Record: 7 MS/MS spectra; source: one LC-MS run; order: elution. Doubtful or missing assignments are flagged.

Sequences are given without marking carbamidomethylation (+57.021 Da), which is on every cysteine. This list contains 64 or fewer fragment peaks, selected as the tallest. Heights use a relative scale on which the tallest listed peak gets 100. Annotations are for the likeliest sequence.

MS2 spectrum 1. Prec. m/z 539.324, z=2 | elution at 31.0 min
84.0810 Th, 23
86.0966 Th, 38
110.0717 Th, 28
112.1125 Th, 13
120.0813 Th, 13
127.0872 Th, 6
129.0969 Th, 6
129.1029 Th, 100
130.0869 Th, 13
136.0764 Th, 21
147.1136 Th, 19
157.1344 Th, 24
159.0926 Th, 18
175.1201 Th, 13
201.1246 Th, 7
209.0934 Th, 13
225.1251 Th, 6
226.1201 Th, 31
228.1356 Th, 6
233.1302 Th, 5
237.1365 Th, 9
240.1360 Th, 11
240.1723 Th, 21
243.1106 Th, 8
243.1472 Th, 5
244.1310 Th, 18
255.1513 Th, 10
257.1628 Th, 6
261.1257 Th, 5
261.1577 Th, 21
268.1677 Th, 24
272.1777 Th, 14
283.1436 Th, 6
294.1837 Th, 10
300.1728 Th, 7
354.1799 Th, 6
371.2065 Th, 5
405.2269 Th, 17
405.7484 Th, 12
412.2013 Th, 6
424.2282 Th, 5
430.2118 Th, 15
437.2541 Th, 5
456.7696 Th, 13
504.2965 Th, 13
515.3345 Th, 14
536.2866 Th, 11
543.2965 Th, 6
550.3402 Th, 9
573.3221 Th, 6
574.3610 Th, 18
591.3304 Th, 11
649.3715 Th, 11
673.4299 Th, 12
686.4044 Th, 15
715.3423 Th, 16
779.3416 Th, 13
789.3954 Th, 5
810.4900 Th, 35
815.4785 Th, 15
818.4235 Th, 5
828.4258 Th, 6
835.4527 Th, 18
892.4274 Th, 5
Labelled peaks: 147.11: y1 +K, 261.16: y2 +N, 574.36: y5 +SLI, 673.43: y6 +V, 810.49: y7 +H, 405.75: y7(2+), 268.17: b2 +[+26.0157]-IQ, 405.23: b3 +H, 504.30: b4 +V, 591.33: b5 +S, 129.10: y1-H2O, 130.09: y1-NH3, 243.15: y2-H2O, 244.13: y2-NH3, 573.32: b5-H2O, 686.40: b6-H2O, 112.11: a1, 240.17: a2, 437.25: int HVSL, 84.08: immonium K-NH3, 86.10: immonium L/I, 110.07: immonium H
Match: [+26.0157]-IQHVSLINK
Conf.: strong
Order taken from the database: I1-Q2

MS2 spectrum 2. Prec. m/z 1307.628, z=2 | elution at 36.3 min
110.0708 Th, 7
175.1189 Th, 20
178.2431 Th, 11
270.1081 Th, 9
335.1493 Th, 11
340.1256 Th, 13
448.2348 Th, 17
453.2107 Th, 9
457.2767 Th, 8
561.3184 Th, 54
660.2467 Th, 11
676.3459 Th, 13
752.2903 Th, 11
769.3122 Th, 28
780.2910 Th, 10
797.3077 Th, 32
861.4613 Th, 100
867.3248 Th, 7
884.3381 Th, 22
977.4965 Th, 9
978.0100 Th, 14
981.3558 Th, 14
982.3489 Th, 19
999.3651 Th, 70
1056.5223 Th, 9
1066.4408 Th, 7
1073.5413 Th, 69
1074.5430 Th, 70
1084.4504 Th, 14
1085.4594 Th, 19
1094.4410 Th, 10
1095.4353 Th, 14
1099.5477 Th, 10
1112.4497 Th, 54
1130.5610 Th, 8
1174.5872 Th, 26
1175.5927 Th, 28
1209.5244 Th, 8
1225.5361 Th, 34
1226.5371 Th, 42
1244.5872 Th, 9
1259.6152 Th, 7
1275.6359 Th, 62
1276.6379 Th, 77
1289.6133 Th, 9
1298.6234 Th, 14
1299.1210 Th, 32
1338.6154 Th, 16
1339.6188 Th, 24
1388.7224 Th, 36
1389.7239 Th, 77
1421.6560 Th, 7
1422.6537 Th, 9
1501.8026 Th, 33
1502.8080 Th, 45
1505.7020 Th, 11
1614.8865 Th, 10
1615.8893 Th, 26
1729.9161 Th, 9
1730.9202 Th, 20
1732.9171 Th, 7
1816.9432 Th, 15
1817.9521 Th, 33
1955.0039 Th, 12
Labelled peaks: 175.12: y1 +R, 335.15: y2 +C, 448.23: y3 +L, 561.32: y4 +I, 676.35: y5 +D, 861.46: y7 +GK, 1073.54: y9 +PD, 1174.59: y10 +T, 1275.64: y11 +T, 1388.72: y12 +I, 1501.80: y13 +I, 1614.89: y14 +I, 1729.92: y15 +D, 1816.94: y16 +S, 660.25: b6, 797.31: b7 +H, 884.34: b8 +S, 999.37: b9 +D, 1112.45: b10 +I, 1225.54: b11 +I, 1338.62: b12 +I, 1056.52: y9-NH3, 270.11: b3-H2O, 981.36: b9-H2O, 1094.44: b10-H2O, 1421.66: b13-H2O, 769.31: a7, 1084.45: a10, 1298.62: precursor-NH3(2+), 340.13: int HSD, 453.21: int HSDI, 110.07: immonium H, 1074.54: y9+i, 1085.46: a10+i, 1095.44: b10-H2O+i, 1175.59: y10+i, 1226.54: b11+i, 1276.64: y11+i, 1299.12: precursor-NH3(2+)+i, 1339.62: b12+i, 1389.72: y12+i, 1422.65: b13-H2O+i, 1502.81: y13+i, 1615.89: y14+i, 1730.92: y15+i, 1817.95: y16+i
Match: ASEENEHSDIIITTPDGKDILCR as its M+1 isotope
Conf.: very strong
Order taken from the database: A1-E6, P15-D16, G17-K18

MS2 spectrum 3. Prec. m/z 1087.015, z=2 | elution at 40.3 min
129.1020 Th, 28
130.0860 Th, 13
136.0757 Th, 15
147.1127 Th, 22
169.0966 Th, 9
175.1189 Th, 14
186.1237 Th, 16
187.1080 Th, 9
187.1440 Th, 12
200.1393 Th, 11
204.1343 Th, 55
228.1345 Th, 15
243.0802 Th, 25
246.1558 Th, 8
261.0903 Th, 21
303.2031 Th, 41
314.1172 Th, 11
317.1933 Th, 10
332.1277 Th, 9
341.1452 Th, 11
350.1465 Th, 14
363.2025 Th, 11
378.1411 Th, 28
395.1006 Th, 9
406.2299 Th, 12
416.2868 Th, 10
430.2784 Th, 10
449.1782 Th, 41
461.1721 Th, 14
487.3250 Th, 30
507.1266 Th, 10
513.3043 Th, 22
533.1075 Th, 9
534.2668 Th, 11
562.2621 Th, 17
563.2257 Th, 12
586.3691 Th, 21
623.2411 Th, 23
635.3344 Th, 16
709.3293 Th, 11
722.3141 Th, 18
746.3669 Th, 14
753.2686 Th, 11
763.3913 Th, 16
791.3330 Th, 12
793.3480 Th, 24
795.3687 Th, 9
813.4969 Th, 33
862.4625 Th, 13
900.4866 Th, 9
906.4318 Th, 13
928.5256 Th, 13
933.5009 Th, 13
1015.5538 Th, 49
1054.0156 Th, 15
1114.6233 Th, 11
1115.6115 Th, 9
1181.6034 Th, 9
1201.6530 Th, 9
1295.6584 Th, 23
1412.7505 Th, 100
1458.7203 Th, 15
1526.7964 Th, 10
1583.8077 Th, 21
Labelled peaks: 175.12: y1 +R, 246.16: y2 +A, 317.19: y3 +A, 430.28: y4 +L, 586.37: y6 +GV, 813.50: y9 +AGV, 928.53: y10 +D, 1015.55: y11 +S, 1114.62: y12 +V, 1201.65: y13 +S, 1412.75: y15 +PN, 1526.80: y16 +N, 1583.81: y17 +G, 261.09: b2 +[+42.0106]-AM[+15.9949], 332.13: b3 +A, 461.17: b4 +E, 243.08: b2-H2O, 314.12: b3-H2O, 228.13: int AGV
Match: [+42.0106]-AM[+15.9949]AEEGNPNSVSDAGVGVLAAR
Conf.: strong
Order taken from the database: A1-M2, P8-N9, A14-V16, G17-V18

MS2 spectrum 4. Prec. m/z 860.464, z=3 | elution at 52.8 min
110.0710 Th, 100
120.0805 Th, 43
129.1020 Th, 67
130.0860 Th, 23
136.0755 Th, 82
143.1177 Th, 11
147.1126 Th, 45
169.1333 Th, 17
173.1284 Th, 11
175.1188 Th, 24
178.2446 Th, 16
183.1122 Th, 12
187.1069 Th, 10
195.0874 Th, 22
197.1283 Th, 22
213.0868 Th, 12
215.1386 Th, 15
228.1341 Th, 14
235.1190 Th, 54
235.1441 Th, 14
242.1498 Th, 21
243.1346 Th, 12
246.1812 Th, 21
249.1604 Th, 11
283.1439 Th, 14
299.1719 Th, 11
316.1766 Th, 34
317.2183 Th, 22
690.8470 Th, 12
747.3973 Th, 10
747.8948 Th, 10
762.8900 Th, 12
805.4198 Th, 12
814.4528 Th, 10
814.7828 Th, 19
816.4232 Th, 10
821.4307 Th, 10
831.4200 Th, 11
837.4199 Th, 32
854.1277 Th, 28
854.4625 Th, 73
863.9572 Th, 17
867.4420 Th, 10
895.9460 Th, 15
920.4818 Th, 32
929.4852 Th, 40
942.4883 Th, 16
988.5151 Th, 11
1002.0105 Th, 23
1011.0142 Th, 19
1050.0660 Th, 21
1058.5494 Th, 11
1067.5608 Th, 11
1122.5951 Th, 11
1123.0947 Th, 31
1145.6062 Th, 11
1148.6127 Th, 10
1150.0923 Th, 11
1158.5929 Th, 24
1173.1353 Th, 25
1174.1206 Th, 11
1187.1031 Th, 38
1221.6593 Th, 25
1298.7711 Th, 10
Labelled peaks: 147.11: y1 +K, 246.18: y2 +V, 317.22: y3 +A, 1123.09: y19(2+), 235.12: b2 +HP, 929.49: b16(2+), 1011.01: b17(2+) +Y, 1067.56: b18(2+) +I, 129.10: y1-H2O, 130.09: y1-NH3, 316.18: b3-H2O, 863.96: b15-NH3(2+), 920.48: b16-H2O(2+), 1002.01: b17-H2O(2+), 1058.55: b18-H2O(2+), 1158.59: b20-NH3(2+), 854.13: precursor-H2O(3+), 854.46: precursor-NH3(3+), 169.13: int PV-CO, 187.11: int VS, 197.13: int PV, 215.14: int EL-CO, 228.13: int LN, 242.15: int IQ, 243.13: int EL, 299.17: int QAV, 110.07: immonium H, 120.08: immonium F, 136.08: immonium Y
Match: HPVFHAEDRLVSELLNYIQAVK as its M+1 isotope
Conf.: strong
Not ruled out: HPVFHAEDRLVSELLNYIQ[+0.9840]AVK (very weak)
A deamidated peptide is hard to tell from a heavier isotope of the unmodified one.
Order taken from the database: H1-P2, F4-N16

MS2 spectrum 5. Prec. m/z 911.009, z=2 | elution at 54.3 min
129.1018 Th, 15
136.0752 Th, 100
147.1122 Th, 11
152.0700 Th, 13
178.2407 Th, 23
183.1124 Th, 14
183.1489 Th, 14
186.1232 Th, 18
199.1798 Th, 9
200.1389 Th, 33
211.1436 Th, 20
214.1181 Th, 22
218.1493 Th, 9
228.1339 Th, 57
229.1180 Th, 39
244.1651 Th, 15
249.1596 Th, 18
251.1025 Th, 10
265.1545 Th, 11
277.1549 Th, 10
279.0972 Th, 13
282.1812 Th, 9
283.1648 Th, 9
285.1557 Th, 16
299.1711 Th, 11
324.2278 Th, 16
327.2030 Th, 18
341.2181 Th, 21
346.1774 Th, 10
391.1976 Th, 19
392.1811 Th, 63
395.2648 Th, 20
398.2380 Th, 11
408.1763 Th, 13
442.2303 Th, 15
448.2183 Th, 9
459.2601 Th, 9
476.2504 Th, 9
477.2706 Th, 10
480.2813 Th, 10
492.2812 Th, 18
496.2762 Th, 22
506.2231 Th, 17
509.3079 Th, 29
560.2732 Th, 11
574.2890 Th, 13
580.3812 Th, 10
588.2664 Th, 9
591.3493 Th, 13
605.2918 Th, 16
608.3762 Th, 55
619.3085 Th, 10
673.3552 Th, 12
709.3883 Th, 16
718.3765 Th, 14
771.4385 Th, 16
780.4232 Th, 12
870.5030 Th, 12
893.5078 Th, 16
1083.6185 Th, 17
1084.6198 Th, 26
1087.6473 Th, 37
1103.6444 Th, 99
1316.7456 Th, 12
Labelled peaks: no assignments
Match: unassigned

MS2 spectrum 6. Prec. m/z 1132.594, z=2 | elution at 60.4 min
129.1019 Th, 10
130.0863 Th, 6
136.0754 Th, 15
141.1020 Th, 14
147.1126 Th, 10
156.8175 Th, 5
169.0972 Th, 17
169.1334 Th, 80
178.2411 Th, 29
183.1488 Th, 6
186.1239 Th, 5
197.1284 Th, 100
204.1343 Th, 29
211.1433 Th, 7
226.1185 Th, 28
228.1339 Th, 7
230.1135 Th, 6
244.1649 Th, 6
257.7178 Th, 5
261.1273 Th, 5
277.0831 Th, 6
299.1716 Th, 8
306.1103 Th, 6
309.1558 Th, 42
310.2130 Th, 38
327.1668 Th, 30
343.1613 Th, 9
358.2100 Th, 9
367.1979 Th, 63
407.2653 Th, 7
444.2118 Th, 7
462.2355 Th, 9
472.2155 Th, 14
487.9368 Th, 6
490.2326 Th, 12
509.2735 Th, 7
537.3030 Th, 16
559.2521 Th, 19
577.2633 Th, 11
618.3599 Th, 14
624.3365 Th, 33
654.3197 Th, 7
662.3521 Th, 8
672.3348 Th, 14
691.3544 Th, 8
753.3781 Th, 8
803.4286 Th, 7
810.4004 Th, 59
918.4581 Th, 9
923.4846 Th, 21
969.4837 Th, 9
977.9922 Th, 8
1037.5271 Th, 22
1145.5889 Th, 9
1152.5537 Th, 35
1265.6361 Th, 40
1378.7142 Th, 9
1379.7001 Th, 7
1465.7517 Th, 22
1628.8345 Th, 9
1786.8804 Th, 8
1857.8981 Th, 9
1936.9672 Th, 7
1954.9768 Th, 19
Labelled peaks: 147.11: y1 +K, 204.13: y2 +G, 367.20: y3 +Y, 537.30: y5 +GI, 624.34: y6 +S, 753.38: y7 +E, 810.40: y8 +G, 923.48: y9 +I, 1037.53: y10 +N, 1152.55: y11 +D, 1265.64: y12 +I, 1378.71: y13 +L, 1465.75: y14 +S, 1786.88: y17 +GTY, 1954.98: y19 +PA, 977.99: y19(2+), 197.13: b2 +[+26.0157]-AV, 310.21: b3 +L, 407.27: b4 +P, 129.10: y1-H2O, 130.09: y1-NH3, 186.12: y2-H2O, 1936.97: y19-H2O, 969.48: y19-NH3(2+), 618.36: b7-H2O, 169.13: a2, 141.10: int PA-CO, 169.10: int PA, 183.15: int LP-CO, 211.14: int LP, 226.12: int PAG, 228.13: int NI, 230.11: int AGT, 327.17: int PAGT, 343.16: int IDN, 490.23: int PAGTY, 577.26: int PAGTYS, 136.08: immonium Y
Match: [+26.0157]-AVLPAGTYSLIDNIGESGIYGK
Conf.: strong
Order taken from the database: A1-V2, G6-Y8, G18-I19

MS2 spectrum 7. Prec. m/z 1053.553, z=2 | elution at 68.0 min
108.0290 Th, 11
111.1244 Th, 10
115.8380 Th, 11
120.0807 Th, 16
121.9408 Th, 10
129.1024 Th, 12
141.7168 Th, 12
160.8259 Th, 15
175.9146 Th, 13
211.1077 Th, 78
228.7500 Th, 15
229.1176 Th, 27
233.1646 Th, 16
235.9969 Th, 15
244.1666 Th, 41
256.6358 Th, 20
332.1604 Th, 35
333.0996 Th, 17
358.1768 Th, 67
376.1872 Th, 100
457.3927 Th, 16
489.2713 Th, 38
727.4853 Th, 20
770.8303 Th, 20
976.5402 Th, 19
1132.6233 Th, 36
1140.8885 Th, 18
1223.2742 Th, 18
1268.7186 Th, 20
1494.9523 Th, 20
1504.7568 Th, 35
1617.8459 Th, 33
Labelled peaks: 244.17: y2 +PK, 976.54: y8, 1132.62: y10 +GV, 1504.76: y13 +NEE, 1617.85: y14 +I, 229.12: b2 +[+26.0157]-TT, 376.19: b3 +F, 489.27: b4 +I, 129.10: y1-H2O, 211.11: b2-H2O, 358.18: b3-H2O, 120.08: immonium F
Match: [+26.0157]-TTFIINEEGVIEEIFTPK
Conf.: weak

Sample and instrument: Source species: Prevotella intermedia ATCC 25611 = DSM 20706. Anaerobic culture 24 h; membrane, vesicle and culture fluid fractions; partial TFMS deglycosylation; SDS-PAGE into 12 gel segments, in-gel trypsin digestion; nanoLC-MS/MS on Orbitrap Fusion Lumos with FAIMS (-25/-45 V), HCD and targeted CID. Digestion protease: trypsin. Instrument | Orbitrap Fusion Lumos.